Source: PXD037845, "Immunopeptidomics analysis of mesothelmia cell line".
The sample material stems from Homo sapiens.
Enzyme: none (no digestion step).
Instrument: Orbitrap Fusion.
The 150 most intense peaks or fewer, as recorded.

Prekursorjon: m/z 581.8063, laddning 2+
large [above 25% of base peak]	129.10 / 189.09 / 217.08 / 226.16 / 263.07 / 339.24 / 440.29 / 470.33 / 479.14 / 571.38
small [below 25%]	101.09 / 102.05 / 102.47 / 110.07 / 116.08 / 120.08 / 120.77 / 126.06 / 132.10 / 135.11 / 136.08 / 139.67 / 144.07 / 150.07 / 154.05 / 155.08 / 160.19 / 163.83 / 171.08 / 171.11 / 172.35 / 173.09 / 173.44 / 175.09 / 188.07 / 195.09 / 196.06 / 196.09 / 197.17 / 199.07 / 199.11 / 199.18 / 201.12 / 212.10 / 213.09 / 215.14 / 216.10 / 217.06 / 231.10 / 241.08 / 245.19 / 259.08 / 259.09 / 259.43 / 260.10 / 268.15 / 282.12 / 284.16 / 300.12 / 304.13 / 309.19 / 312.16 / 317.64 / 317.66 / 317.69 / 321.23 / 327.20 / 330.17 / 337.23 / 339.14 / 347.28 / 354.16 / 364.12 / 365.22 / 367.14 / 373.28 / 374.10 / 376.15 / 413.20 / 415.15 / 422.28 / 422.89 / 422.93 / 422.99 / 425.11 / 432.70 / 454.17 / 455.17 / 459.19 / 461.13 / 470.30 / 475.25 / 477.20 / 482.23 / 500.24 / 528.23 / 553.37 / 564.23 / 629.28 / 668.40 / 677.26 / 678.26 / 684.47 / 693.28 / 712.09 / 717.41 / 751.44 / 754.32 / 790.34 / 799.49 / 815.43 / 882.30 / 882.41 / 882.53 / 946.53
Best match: SEM(ox)DITPKLL
Confidence: 99%
Also possible: none close
Modifications: oxidation on M3 | Mass error: +2.5 ppm | Bond coverage: 8 of 9 | Source protein: Myoferlin (MYOF, Q9NZM1) | Protein's organism: Homo sapiens | Observed mass: 1161.598 Da
Marked peaks:
102.05: immonium E
132.10: y1
189.09: a2
199.07: b2-H2O
217.08: b2
245.19: y2
300.12: b3-CH4SO
309.19: internal-TPK-H2O
312.16: internal-DIT-H2O
327.20: internal-TPK
330.17: internal-DIT
339.24: internal-PKL
364.12: b3
373.28: y3
376.15: internal-M(ox)DI
415.15: b4-CH4SO
440.29: internal-ITPK
461.13: b4-H2O
470.33: y4
477.20: internal-M(ox)DIT
479.14: b4
528.23: b5-CH4SO
553.37: y5-H2O
571.38: y5
629.28: b6-CH4SO
684.47: y6
693.28: b6
799.49: y7
882.53: y8-CH4SO
946.53: y8